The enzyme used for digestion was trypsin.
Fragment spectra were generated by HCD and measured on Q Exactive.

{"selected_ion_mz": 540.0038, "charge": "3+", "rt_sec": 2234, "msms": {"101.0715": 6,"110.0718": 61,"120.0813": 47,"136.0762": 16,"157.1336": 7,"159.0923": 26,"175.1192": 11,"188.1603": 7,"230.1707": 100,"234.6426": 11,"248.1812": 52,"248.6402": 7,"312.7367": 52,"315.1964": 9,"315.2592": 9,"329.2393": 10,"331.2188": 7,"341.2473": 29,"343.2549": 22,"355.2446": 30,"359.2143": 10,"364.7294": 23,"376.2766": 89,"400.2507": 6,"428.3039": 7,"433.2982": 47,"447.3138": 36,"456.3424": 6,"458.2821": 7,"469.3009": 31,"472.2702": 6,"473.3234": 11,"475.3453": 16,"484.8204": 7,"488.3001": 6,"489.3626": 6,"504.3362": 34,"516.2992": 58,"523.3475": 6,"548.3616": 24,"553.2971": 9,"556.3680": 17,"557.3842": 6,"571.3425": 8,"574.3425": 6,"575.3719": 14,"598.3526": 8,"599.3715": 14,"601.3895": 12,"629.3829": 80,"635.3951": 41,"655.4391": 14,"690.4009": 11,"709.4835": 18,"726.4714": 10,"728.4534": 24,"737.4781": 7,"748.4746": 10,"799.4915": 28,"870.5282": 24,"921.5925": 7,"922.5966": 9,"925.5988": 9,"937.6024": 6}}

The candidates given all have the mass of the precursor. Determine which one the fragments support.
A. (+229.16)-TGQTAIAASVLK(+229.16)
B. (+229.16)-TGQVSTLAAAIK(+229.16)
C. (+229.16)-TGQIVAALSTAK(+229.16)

It's C: (+229.16)-TGQIVAALSTAK(+229.16). Ion types: b and y; matched: 4 for A, 4 for B and 11 for C.

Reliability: 99%
Ions assigned: whole tag (230.1707); y1 (376.2766); b4 (629.3829); b3 (516.2992); y4 (635.3951); y2 (447.3138); b6 (799.4915); b5 (728.4534); b7 (870.5282); y3 (548.3616); a4 (601.3895); y5 (748.4746); b1 (331.2188); a3 (488.3001); immonium Q (101.0715)